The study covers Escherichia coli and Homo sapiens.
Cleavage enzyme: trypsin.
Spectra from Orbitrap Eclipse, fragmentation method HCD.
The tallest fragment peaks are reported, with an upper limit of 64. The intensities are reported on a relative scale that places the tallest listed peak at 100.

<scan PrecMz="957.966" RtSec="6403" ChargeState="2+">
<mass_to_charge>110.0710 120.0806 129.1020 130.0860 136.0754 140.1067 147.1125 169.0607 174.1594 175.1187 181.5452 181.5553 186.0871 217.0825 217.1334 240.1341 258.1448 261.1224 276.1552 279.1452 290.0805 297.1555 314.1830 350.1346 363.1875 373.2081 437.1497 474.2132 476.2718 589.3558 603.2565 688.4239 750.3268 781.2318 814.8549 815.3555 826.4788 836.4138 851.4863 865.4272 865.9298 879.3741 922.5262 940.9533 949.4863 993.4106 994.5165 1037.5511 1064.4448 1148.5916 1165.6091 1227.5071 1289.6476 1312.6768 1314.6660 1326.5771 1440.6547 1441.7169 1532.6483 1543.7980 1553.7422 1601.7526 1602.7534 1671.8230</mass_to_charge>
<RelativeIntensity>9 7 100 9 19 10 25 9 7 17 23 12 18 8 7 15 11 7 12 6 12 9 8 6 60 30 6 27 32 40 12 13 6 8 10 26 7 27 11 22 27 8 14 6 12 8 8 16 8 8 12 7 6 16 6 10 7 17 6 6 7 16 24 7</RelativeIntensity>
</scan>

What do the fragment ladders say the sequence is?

The precursor's neutral mass is 1913.917 Da, given m/z 957.966 and charge 2+.

We read the y series from the C-terminus, starting from water plus a proton (19.018):
y1 147.1125: +128.0947 = K
y2 276.1552: +129.0427 = E
y3 363.1875: +87.0323 = S
y4 476.2718: +113.0843 = L/I
y5 589.3558: +113.0840 = L/I
y6 688.4239: +99.0681 = V
y7 851.4863: +163.0624 = Y
y8 922.5262: +71.0399 = A
y9 1037.5511: +115.0249 = D
y10 1165.6091: +128.0580 = Q
y11 1312.6768: +147.0677 = F
y12 1441.7169: +129.0401 = E
y13 1601.7526: +160.0357 = C(+57.02)
Beyond the last y ion, up to the whole peptide (MH+): 313.17 = an open gap

Reading the b ions from the N-terminus, with a proton (1.007) as the start:
b2 186.0871: +185.0798 = a gap consistent with A + N, or G + Q
b3 314.1830: +128.0959 = K
b4 474.2132: +160.0302 = C(+57.02)
b5 603.2565: +129.0433 = E
b6 750.3268: +147.0703 = F
b8 993.4106: +243.0838 = a gap consistent with D + Q, or E + N, or G + W
b9 1064.4448: +71.0342 = A
b10 1227.5071: +163.0623 = Y
b11 1326.5771: +99.0700 = V

These steps get as far as (185.0798 Da)KC[+57.0215]EFQDAYVLLSEK, leaving the gaps open. Leu and Ile weigh the same, so both are written L.

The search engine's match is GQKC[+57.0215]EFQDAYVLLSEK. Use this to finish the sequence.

GQ accounts for the 185.0798 gap (calc. 185.080).
Its calculated mass is 1913.919 Da, and the precursor gives 1913.917.

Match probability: 99%
Matched peaks: immonium F (120.08) | y1-H2O (129.10) | y1-NH3 (130.09) | immonium Y (136.08) | y1 (147.11) | b2-NH3 (169.06) | b2 (186.09) | internal-SE (217.08) | y2-H2O (258.14) | y2 (276.16) | internal-C[+57.0215]E (290.08) | b3-NH3 (297.16) | b3 (314.18) | internal-DAY (350.13) | y3 (363.19) | internal-C[+57.0215]EF (437.15) | b4 (474.21) | y4 (476.27) | y5 (589.36) | b5 (603.26) | y6 (688.42) | b6 (750.33) | y7 (851.49) | y14++ (865.43) | y14++ iso1 (865.93) | y8 (922.53) | b8 (993.41) | y9 (1037.55) | b9 (1064.44) | y10-NH3 (1148.59) | y10 (1165.61) | b10 (1227.51) | y11 (1312.68) | b11 (1326.58) | y12 (1441.72) | y13 (1601.75) | y13 iso1 (1602.75)